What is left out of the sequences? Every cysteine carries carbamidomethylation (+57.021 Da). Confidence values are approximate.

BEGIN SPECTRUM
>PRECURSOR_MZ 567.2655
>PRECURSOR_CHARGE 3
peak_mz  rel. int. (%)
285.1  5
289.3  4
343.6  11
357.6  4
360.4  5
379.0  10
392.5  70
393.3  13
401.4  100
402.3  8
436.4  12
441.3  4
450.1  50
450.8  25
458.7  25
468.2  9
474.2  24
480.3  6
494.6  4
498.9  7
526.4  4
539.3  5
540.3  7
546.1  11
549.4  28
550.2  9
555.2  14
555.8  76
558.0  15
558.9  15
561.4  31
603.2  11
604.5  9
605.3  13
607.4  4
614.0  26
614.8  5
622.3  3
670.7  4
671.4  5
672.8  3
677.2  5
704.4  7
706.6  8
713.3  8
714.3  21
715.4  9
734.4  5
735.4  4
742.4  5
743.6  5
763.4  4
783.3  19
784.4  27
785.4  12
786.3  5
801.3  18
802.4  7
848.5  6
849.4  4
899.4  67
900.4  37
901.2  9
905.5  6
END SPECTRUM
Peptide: FRDFFADPTENANR
Confidence: very high
Chemical formula: C75H106N22O24 | Calculated mass: 1698.7750 Da | Precursor error: -0.2 ppm | Cleavages seen: 7 of 13 | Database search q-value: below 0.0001 | Precursor neutral mass: 1698.775 Da
Fragment matches: {"401.4": "y_7^2+", "899.4": "b_7", "450.1": "b_7^2+", "900.4": "b_7 13C", "561.4": "parent-H2O^3+", "549.4": "b_9^2+", "784.4": "b_6", "614.0": "b_10^2+", "458.7": "y_8^2+", "474.2": "y_4", "783.3": "y_7-H2O", "801.3": "y_7", "785.4": "b_6 13C", "603.2": "y_5", "713.3": "b_5", "802.4": "y_7 13C", "704.4": "y_6", "498.9": "b_8^2+", "763.4": "b_13^2+"}

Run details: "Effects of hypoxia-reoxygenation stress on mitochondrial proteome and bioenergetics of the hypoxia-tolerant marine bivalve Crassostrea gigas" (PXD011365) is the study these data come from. The sample originates from Magallana gigas. Enzymatic digestion was performed using trypsin. Expect fragment mass errors of up to 0.5 m/z.